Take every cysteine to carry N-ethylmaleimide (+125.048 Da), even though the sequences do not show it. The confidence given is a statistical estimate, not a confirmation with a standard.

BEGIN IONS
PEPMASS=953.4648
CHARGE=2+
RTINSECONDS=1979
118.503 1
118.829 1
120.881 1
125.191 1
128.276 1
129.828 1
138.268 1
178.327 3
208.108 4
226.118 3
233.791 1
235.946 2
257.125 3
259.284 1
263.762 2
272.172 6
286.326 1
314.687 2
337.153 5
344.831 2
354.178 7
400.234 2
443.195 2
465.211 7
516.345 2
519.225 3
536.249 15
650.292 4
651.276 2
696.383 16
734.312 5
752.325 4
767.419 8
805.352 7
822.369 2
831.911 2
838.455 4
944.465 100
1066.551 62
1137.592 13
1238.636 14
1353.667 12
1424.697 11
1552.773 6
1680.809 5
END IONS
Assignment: QPQQADTAPMAAPQAQPR
Probability: 0.99
Modifications: none | Elemental formula: C79H128N26O27S | Calculated mass: 1904.9163 Da | Matched intensity: 89% | Backbone bonds with an ion: 12 of 17 | From protein: BY PROTMAP: gi|472588504|gb|EMS25976.1| CCR4-NOT transcriptional complex subunit CAF120 [Rhodosporidium toruloides NP11] gi|647396296|emb|CDR38336.1| RHTO0S03e08394g1_1 [Rhodosporidium toruloides] (FGENESH: predicted gene_1.521, A0A0K3C835) | Position in protein: 696-713 | Observed mass: 1904.915 Da
Ion assignments:
  944.465 prec-H2O++
  1066.551 y10
  696.383 y6
  536.249 b5-NH3
  1238.636 y12
  1137.592 y11
  1353.667 y13
  1424.697 y14
  767.419 y7
  465.211 b4-NH3
  354.178 b3
  272.172 y2
  1552.773 y15
  1680.809 y16
  337.153 b3-NH3
  208.108 b2-H2O
  752.325 b7-NH3
  650.292 b6-H2O
  838.455 y8
  257.125 QQ internal
  226.118 b2
  831.911 y16-H2O++
  400.234 y3
  822.369 b8-H2O
  651.276 b6-NH3

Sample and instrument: The study's record names Yarrowia lipolytica and Rhodotorula toruloides. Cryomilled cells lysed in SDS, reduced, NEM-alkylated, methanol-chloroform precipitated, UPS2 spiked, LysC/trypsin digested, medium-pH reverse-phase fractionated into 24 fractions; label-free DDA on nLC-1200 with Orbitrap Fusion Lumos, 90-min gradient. Experimental condition: strain: IFO0880; material: cells; method: label-free data-dependent acquisition, Orbitrap Fusion Lumos. The enzyme used for digestion was trypsin. Note that fragmentation was by HCD.